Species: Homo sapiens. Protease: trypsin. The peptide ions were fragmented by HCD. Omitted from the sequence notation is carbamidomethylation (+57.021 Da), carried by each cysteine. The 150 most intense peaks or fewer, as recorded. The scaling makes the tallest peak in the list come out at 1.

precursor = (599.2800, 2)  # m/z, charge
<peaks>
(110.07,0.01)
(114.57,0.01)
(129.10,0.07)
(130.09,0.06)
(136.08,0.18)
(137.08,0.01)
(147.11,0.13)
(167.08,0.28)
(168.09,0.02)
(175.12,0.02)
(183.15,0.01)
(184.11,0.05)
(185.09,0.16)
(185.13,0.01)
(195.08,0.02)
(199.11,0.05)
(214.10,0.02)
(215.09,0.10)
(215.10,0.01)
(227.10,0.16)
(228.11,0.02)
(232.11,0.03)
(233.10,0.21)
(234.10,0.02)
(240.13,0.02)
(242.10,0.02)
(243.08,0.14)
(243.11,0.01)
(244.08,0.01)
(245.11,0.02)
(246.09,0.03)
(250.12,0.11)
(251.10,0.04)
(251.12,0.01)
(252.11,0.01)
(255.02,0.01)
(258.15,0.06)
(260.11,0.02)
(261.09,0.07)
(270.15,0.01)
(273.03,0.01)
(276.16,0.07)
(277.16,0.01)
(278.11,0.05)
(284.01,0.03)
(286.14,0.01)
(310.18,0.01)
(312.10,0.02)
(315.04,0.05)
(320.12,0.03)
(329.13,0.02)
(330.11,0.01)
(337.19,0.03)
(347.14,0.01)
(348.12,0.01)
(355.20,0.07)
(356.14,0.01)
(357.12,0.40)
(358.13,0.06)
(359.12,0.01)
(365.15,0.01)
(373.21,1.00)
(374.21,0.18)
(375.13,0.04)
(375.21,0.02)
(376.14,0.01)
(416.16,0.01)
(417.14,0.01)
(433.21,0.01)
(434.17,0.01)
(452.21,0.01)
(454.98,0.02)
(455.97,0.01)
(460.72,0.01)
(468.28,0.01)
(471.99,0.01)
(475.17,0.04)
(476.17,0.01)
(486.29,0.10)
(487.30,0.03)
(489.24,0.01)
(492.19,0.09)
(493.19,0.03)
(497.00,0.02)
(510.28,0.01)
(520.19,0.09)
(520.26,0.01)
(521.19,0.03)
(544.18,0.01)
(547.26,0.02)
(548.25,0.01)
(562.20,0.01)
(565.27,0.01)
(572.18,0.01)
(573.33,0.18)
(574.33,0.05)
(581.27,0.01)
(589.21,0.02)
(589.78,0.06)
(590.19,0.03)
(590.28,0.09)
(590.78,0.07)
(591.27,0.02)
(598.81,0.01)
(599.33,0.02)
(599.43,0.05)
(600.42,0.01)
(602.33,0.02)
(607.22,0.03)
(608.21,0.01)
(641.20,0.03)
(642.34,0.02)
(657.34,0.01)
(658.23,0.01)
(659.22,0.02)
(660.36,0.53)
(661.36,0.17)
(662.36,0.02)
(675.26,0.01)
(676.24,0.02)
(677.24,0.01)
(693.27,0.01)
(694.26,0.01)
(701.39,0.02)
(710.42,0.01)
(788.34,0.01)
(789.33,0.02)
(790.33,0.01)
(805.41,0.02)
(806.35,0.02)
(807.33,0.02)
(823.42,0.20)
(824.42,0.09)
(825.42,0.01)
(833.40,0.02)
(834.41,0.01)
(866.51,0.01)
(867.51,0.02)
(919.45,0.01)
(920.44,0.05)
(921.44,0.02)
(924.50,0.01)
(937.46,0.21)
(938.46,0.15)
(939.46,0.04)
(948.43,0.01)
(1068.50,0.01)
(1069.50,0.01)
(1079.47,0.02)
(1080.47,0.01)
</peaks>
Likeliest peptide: Q[+0.9840]MNYSSLPEK
Confidence in the match: strong, 85%
Close rivals: QMNYSSLPEK isolated at M+1 (very weak, 10%)
A deamidated peptide is hard to tell from a heavier isotope of the unmodified one.
Calculated monoisotopic mass: 1196.5383 Da
Matched intensity: 73%
Source protein: Ras-related protein Rap-2c (RAP2C, Q9Y3L5)
Protein positions: 163-172
Taxon: Homo sapiens
Stretches of unproven order: none
What each peak is (top candidate): 373.21 y3, 660.36 y6, 357.12 b3-H2O, 937.46 y8, 233.10 a2, 823.42 y7, 573.33 y5, 136.08 imm(Y), 374.21 y3 iso1, 661.36 y6 iso1, 227.10 int. PE, 938.46 y8 iso1, 243.08 b2-H2O, 147.11 y1, 250.12 int. NY-CO, 486.29 y4, 590.28 prec-H2O(2+), 824.42 y7 iso1, 520.19 b4-H2O, 276.16 y2, 261.09 b2, 590.78 prec-H2O(2+) iso1, 355.20 y3-H2O, 129.10 y1-H2O, 358.13 b3-H2O iso1, 258.15 y2-H2O, 130.09 y1-NH3, 574.33 y5 iso1, 278.11 int. NY, 199.11 int. PE-CO, 920.44 y8-NH3, 939.46 y8 iso2, 375.13 b3, 251.10 int. YS, 521.19 b4-H2O iso1, 487.30 y4 iso1, 607.22 b5-H2O, 246.09 int. MN, 662.36 y6 iso2, 642.34 y6-H2O, 921.44 y8-NH3 iso1, 234.10 a2 iso1, 807.33 b7-H2O, 375.21 y3 iso2, 228.11 int. PE iso1, 591.27 prec-H2O(2+) iso2, 805.41 y7-H2O, 825.42 y7 iso2, 244.08 b2-H2O iso1, 365.15 int. NYS, 694.26 b6-H2O, 468.28 y4-H2O, 277.16 y2 iso1, 1069.50 y9 iso1, 1068.50 y9, 252.11 int. YS iso1, 347.14 a3, 460.72 y8-NH3(2+), 376.14 b3 iso1, 251.12 int. NY-CO iso1, 137.08 imm(Y) iso1, 919.45 y8-H2O